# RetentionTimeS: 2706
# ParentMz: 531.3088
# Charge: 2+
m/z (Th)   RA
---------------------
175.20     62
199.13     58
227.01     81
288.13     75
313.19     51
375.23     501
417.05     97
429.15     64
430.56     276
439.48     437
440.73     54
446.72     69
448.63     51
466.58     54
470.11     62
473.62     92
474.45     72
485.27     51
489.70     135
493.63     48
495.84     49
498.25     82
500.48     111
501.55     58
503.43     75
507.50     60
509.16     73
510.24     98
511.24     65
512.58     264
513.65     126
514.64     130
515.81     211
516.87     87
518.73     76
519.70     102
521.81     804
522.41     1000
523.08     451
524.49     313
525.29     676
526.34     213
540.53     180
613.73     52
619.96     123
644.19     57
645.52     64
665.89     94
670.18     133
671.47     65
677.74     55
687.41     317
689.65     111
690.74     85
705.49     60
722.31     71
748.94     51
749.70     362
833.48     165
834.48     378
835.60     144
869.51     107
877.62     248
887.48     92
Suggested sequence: ALQNLFSIR
How sure: 99%
Calculated monoisotopic mass: 1060.6029 Da
Mass error: +0.1 ppm
Matched intensity: 24%
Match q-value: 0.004
Observed mass: 1060.603 Da
Residues the ladder does not order: N4-L5
What each peak is: 175.20 = y1, 288.13 = y2, 313.19 = b3, 375.23 = y3, 439.48 = y7 2+, 495.84 = y8 2+, 540.53 = b5, 687.41 = b6, 749.70 = y6, 869.51 = b8-H2O, 877.62 = y7, 887.48 = b8

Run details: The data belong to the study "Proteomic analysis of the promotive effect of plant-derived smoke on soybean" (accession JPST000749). Recorded for this sample: organism: Glycine max (soybean). enzyme=trypsin. Spectra from LTQ Orbitrap. Fragment masses are of low resolution, good to about 0.5 m/z.